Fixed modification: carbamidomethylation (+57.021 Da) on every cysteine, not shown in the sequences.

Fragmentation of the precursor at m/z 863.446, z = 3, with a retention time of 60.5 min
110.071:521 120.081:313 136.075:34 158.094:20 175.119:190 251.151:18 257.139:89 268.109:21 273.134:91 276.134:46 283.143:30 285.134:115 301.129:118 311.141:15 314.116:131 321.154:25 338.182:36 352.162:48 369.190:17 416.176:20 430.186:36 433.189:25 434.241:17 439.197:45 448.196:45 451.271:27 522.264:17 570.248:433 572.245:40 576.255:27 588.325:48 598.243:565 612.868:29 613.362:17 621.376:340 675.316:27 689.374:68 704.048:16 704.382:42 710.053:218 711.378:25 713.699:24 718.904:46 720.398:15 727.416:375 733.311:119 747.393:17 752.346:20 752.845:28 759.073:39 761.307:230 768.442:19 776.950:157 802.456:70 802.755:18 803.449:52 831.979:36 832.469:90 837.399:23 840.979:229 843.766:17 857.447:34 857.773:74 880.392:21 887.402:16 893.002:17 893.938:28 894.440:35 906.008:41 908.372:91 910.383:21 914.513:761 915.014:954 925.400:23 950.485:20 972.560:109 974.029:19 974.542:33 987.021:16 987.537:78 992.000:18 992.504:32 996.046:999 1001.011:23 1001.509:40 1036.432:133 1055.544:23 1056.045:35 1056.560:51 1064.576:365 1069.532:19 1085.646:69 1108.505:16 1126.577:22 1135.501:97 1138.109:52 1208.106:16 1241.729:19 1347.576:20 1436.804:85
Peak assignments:
175.119: y1
338.182: y2
588.325: y4
689.374: y5
802.456: y6
972.560: y8
1085.646: y9
621.376: y10^2+
727.416: y12^2+
776.950: y13^2+
840.979: y14^2+
914.513: y15^2+
996.046: y16^2+
1064.576: y17^2+
1138.109: y18^2+
759.073: y18^3+
802.755: y19^3+
314.116: b3
598.243: b5
761.307: b6
908.372: b7
1036.432: b8
1135.501: b9
1347.576: b11
752.346: b12^2+
837.399: b14^2+
893.938: b15^2+
950.485: b16^2+
1001.011: b17^2+
1069.532: b18^2+
158.094: y1-NH3
321.154: y2-NH3
434.241: y3-NH3
612.868: y10-NH3^2+
1436.804: y12-NH3
718.904: y12-NH3^2+
768.442: y13-NH3^2+
831.979: y14-H2O^2+
832.469: y14-NH3^2+
906.008: y15-NH3^2+
987.537: y16-NH3^2+
992.000: b17-H2O^2+
570.248: a5
733.311: a6
857.447: p-H2O^3+
857.773: p-NH3^3+
251.151: int HL
257.139: int FH-CO
273.134: int HY-CO
276.134: int FQ
283.143: int YF-CO
285.134: int FH
301.129: int HY
311.141: int YF
369.190: int PDR
416.176: int MFH
439.197: int YFQ
448.196: int FHY
576.255: int HYFQ
110.071: H immonium
120.081: F immonium
136.075: Y immonium
752.845: b12^2+ 13C
894.440: b15^2+ 13C
915.014: y15^2+ 13C
992.504: b17-H2O^2+ 13C
1001.509: b17^2+ 13C
Best match: [-17.0265]-QAMFHYFQVPDRLGILTHLYR
Confidence: 0.99
PTMs: cyclisation to pyroglutamate on the N-terminus
Elemental formula: C122H178N32O29S
Share of listed intensity explained: 90%
Backbone bonds with an ion: 18 of 20
Protein match: N-acetyl-D-glucosamine kinase (NAGK, Q9UJ70)
Position in protein: 186-206
Species: Homo sapiens
Neutral mass: 2587.316 Da
Order not fixed by the main ion series: Q1-A2, P10-D11

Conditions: The analysed material came from Homo sapiens. The digesting enzyme was trypsin. Fragmentation mode: HCD.